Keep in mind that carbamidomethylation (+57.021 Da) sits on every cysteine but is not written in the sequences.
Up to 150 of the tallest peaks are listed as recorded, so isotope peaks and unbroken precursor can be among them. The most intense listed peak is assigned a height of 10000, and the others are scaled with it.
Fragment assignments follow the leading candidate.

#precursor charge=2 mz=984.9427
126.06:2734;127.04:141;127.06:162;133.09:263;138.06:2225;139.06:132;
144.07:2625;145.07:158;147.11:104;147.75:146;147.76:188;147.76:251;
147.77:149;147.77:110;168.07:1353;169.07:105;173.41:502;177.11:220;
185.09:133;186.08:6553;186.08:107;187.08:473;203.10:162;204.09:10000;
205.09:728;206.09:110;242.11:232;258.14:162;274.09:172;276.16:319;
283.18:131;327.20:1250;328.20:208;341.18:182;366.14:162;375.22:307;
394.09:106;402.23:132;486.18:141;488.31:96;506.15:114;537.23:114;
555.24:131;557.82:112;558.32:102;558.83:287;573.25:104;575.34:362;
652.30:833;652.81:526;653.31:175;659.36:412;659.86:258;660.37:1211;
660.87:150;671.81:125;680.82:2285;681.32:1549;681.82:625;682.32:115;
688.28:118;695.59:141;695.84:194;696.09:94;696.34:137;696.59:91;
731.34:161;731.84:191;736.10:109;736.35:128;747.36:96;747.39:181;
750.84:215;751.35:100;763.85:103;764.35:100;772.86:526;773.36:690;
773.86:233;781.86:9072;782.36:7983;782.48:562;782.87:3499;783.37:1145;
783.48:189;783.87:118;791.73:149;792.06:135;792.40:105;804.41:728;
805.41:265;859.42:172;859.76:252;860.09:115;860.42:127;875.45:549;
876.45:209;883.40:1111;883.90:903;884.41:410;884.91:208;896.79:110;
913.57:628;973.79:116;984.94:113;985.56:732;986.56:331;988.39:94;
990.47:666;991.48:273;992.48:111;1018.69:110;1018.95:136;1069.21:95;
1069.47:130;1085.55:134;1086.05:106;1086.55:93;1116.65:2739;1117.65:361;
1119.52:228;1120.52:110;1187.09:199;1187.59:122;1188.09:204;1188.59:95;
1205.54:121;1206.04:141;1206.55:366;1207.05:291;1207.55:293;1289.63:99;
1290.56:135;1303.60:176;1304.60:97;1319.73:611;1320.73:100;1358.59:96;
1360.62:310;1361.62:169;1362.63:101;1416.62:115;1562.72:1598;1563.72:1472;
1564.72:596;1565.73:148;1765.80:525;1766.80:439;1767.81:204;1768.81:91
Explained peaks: y1 147.11; y2-H2O 258.14; y2 276.16; y3 375.22; y4 488.31; y5 575.34; y13^2+ 652.30; y13^2+ iso1 652.81; y13^2+ iso2 653.31; y14-H2O^2+ 671.81; y14^2+ 680.82; y14^2+ iso1 681.32; y14^2+ iso2 681.82; y14^2+ iso3 682.32; y7 747.39; y8 804.41; y8 iso1 805.41; y9 875.45; y9 iso1 876.45; parent^2+ 984.94; y10 990.47; y10 iso1 991.48; y10 iso2 992.48; y11 1119.52; y11 iso1 1120.52; y12 1206.55; y12 iso1 1207.55; y13 1303.60; y13 iso1 1304.60; y14 1360.62; y14 iso1 1361.62; y14 iso2 1362.63
Proposed peptides:
  T(hexnac)T(hexnac)GPSEDAGGDSLVEK - 0.40
Measured neutral mass: 1967.871 Da

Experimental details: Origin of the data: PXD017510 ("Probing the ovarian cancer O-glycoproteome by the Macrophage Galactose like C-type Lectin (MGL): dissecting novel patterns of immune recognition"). Species of origin: Homo sapiens. Cell lysate or neuraminidase-treated conditioned medium digested with trypsin, C18 cleanup, neuraminidase, VVA lectin weak affinity chromatography enrichment of Tn glycopeptides, StageTip desalting; nanoLC Orbitrap Fusion with top-5 HCD and ETD fragmentation. The sample: strain: OVCAR-3; material: secretome (conditioned culture medium); genotype: COSMC knockout (SimpleCell); medium: RPMI 1640 with 10% fetal calf serum; health: ovarian cancer; extract: VVA lectin weak affinity chromatography Tn-glycopeptide enrichment. Digested with trypsin. Spectra were acquired by HCD fragmentation; the instrument was Orbitrap Fusion.